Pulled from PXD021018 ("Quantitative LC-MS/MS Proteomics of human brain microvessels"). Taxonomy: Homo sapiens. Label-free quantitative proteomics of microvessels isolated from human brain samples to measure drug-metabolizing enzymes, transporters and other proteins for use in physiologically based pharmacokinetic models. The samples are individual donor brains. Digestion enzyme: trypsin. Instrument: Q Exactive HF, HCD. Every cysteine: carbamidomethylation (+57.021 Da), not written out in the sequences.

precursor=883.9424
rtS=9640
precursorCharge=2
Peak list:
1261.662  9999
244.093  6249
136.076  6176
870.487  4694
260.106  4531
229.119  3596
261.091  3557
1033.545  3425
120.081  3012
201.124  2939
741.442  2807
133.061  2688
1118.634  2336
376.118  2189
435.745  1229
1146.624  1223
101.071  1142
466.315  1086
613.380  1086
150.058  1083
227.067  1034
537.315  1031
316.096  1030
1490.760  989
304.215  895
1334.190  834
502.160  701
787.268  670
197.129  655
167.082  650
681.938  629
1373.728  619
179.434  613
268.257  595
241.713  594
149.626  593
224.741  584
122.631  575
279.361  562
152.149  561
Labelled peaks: 101.071 immonium Q; 120.081 immonium F; 136.076 immonium Y; 150.058 y(1); 197.129 internal-PV; 201.124 internal-LD-CO; 229.119 internal-LD; 244.093 internal-DQ; 260.106 y(2)-H2O; 261.091 y(2)-NH3; 376.118 y(3)-NH3; 435.745 b(7)^2; 466.315 b(4); 613.380 b(5); 741.442 b(6); 870.487 b(7); 1033.545 b(8); 1118.634 a(9); 1146.624 b(9); 1261.662 b(10)
Call: RPVLFQEYLDIDQM (confidence 99%)
Precursor mass error: -0.4 ppm
Intensity explained: 79%
Observed mass: 1765.870 Da
Peptide ends: one end was not made by the enzyme
Order not fixed by the main ion series: R1-L4, I11-Q13